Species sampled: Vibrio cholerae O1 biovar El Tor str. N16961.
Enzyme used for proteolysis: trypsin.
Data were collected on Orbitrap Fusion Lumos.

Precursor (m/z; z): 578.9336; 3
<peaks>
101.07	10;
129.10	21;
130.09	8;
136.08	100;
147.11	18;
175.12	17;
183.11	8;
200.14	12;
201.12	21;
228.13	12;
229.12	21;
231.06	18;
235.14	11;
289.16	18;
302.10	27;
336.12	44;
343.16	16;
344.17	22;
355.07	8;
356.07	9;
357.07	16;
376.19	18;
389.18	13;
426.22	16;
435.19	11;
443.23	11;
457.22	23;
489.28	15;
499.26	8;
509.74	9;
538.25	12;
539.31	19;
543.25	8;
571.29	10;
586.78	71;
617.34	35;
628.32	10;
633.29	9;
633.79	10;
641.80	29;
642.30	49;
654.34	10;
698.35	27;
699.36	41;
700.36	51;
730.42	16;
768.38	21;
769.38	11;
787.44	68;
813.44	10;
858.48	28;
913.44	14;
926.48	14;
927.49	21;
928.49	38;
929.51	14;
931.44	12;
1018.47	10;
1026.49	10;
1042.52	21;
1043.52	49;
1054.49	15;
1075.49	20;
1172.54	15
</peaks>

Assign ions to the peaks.
y1: 175.12
y2: 289.16
y3: 426.22
y4: 539.31
y5: 654.34
y6: 768.38
y7: 931.44
y8: 1018.47
y8++: 509.74
y9: 1075.49
y9++: 538.25
y10: 1172.54
y10++: 586.78
b3: 336.12
b4: 435.19
y7-H2O: 913.44
y7-H2O++: 457.22
y11-H2O++: 641.80
b6-H2O: 642.30
internal-NDL: 343.16
Q immonium: 101.07
Y immonium: 136.08

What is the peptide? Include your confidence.
GDYVQPGSYNDLHNR
Estimated confidence: near certain

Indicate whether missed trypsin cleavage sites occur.
No missed cleavages.

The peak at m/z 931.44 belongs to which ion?
m/z 931.44 is labelled y7, which refers to the last 7 residues (YNDLHNR), charge 1+.